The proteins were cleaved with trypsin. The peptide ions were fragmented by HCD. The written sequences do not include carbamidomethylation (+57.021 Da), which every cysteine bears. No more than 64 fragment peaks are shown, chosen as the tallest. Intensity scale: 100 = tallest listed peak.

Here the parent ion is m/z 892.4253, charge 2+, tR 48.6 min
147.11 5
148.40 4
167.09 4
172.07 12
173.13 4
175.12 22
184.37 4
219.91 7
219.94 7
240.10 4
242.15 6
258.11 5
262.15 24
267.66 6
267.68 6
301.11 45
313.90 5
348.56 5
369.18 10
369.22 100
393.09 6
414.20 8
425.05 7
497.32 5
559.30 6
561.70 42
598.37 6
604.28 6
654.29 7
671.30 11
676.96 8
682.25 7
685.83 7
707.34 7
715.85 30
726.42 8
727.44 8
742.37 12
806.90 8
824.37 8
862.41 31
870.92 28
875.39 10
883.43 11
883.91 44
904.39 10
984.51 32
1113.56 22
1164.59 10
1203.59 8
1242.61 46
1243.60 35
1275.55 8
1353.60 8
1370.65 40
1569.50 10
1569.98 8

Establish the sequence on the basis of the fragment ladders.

In neutral form, the 2+ precursor at m/z 892.4253 has a mass of 1782.836 Da.

y ions, from the C-terminus, starting at water plus a proton (19.018):
y1 175.12: +156.10 = R
y3 369.22: +194.10 = a gap, perhaps G + H, or P + P
y4 497.32: +128.10 = K
y5 598.37: +101.05 = T
y6 726.42: +128.05 = Q
y8 984.51: +258.09 = tentatively E + E
y9 1113.56: +129.05 = E
y10 1242.61: +129.05 = E
Taking the last y ion from MH+ leaves 541.23 = a gap, not read here

b ladder as read from the N-terminus, with a proton (1.007) as the base:
b? 172.07: +171.06 = a gap, perhaps G + N
b? 301.11: +129.04 = E
b? 414.20: +113.09 = L/I
b? 671.30: +257.10 = a gap, perhaps A + W, or C(+57.02) + P, or E + Q

Given the precursor mass, the b ion at 414.20 and the y ion at 1242.61 break bonds that are 128.04 apart: Q

The steps fix (171.06 Da)ELQEE(258.09 Da)QTK(194.10 Da)R, where a mass stands for residues that they leave open. Mass does not tell L from I, so L stands for either.

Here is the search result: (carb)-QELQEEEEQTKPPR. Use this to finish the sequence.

(carb)-Q weighs 171.064, for the gap of 171.06.
EE weighs 258.085, for the gap of 258.09.
PP weighs 194.106, for the gap of 194.10.
Whole peptide: calculated 1782.838 Da, measured 1782.836.

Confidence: confident, 99%
Peak labels: [(172.07, "b1"), (175.12, "y1"), (240.10, "QE-H2O internal"), (242.15, "LQ internal"), (258.11, "QE internal"), (301.11, "b2"), (369.22, "y3"), (414.20, "b3"), (497.32, "y4"), (598.37, "y5"), (671.30, "b5"), (685.83, "y11^2"), (726.42, "y6"), (742.37, "y12^2"), (806.90, "y13^2"), (883.43, "p-H2O^2"), (883.91, "p-NH3^2"), (984.51, "y8"), (1113.56, "y9"), (1242.61, "y10"), (1353.60, "y11-NH3"), (1370.65, "y11")]